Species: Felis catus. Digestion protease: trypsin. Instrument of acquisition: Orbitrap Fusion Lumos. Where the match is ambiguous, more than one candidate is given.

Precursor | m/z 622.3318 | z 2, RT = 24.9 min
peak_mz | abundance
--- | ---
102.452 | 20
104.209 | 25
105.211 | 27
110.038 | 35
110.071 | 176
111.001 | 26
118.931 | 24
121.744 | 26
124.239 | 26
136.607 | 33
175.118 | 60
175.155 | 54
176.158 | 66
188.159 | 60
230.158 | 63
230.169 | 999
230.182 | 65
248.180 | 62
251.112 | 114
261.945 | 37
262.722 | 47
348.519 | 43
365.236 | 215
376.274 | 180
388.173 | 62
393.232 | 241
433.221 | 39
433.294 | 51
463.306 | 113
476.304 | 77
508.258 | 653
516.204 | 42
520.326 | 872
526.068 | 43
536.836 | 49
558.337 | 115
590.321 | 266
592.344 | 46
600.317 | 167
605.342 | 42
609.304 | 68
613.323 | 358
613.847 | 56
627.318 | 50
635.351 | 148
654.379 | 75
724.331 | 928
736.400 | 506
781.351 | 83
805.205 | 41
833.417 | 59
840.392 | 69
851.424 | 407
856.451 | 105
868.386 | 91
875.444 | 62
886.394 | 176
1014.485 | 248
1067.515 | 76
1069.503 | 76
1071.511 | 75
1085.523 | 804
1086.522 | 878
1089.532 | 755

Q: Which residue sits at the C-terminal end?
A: Lysine, K.

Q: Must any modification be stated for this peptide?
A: Yep: a TMT 6/10/11-plex tag on the N-terminus and a TMT 6/10/11-plex tag on K7.

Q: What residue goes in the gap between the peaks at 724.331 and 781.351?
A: The gap is 57.020, which matches glycine (G), residue mass 57.021.

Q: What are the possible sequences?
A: [TMT6plex]-YDTDGSK[TMT6plex]
ID confidence: very strong
Other candidates: nothing close

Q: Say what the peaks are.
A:
| m/z | ion |
|---|---|
| 376.274 | y1+ |
| 463.306 | y2+ |
| 520.326 | y3+ |
| 635.351 | y4+ |
| 736.400 | y5+ |
| 851.424 | y6+ |
| 393.232 | b1+ |
| 508.258 | b2+ |
| 609.304 | b3+ |
| 724.331 | b4+ |
| 781.351 | b5+ |
| 868.386 | b6+ |
| 833.417 | y6-H2O+ |
| 365.236 | a1+ |
| 840.392 | a6+ |
| 613.323 | p-H2O++ |
| 230.169 | tag ion |

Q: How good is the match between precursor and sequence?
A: Calculation gives m/z 622.3322, hence an error of -0.6 ppm.

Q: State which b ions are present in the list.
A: b1, b2, b3, b4, b5 and b6.

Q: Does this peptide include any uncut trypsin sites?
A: No missed sites.

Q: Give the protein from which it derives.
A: Actin related protein 3 (ACTR3, A0ABI7YX96), residues 415 to 421.